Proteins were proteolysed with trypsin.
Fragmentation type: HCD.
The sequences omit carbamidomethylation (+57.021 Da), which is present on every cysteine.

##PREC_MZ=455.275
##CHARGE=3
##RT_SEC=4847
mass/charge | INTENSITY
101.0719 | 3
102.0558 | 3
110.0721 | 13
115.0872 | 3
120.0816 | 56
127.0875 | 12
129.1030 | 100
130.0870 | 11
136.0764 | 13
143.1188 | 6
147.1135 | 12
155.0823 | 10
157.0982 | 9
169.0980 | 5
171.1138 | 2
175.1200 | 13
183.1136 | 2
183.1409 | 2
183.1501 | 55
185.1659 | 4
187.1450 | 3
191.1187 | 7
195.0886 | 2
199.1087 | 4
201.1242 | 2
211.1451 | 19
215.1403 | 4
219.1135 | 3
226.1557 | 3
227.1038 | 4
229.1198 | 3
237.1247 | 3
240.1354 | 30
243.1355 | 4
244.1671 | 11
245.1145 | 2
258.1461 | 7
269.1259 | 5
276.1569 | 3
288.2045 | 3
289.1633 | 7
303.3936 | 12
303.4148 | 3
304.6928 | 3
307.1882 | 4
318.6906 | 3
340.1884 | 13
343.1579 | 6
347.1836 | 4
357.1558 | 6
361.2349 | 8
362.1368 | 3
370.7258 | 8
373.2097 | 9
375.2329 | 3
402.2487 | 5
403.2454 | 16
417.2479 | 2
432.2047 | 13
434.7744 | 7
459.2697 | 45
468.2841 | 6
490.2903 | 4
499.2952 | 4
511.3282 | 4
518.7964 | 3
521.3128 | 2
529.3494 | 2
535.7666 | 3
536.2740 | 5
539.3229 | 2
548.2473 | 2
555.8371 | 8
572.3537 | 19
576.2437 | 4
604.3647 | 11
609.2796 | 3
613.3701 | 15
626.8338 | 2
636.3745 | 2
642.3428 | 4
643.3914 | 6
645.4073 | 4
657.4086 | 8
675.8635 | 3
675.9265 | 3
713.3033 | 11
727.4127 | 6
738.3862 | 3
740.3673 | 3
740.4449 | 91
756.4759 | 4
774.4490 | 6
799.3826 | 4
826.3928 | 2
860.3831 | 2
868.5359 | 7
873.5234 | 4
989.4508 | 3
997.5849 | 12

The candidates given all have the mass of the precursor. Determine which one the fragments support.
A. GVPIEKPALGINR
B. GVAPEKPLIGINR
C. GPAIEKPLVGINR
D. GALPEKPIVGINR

A, sequence GVPIEKPALGINR. Count the b and y ions that match: 15 for A, 8 for B, 5 for C and 4 for D.

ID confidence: confident
Peaks accounted for: 102.0558 -> E immonium, 129.1030 -> a2+, 157.0982 -> b2+, 175.1200 -> y1+, 226.1557 -> a3+, 289.1633 -> y2+, 340.1884 -> int(PIE), 370.7258 -> y7++, 402.2487 -> y3+, 403.2454 -> y11+++, 434.7744 -> y8++, 459.2697 -> y4+, 468.2841 -> int(PIEK), 490.2903 -> y9-H2O++, 499.2952 -> y9++, 555.8371 -> y10++, 572.3537 -> y5+, 604.3647 -> y11++, 636.3745 -> int(PIEKPA), 643.3914 -> y6+, 740.4449 -> y7+, 774.4490 -> b8-H2O+, 868.5359 -> y8+, 997.5849 -> y9+